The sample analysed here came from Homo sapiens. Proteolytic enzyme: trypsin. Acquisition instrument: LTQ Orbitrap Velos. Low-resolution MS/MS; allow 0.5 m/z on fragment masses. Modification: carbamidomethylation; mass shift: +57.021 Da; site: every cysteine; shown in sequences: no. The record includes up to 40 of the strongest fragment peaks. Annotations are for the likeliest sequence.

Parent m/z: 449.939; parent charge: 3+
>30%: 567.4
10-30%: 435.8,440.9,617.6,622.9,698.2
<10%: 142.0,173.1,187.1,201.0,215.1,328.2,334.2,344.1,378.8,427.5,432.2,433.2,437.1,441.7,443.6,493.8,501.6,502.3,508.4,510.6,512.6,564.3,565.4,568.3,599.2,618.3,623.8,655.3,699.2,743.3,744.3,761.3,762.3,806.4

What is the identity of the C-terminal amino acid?
R, that is, arginine.

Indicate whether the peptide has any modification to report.
Yes (a SILAC label on K8 and a heavy SILAC label on R11).

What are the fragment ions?
328.2 y2
493.8 y8^2
567.4 y9^2
617.6 y10^2
215.1 b2
187.1 a2
334.2 a3

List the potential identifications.
LTFLVAQK[+4.0251]DFR[+6.0201]
Est. probability: 99%

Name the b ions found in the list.
b2.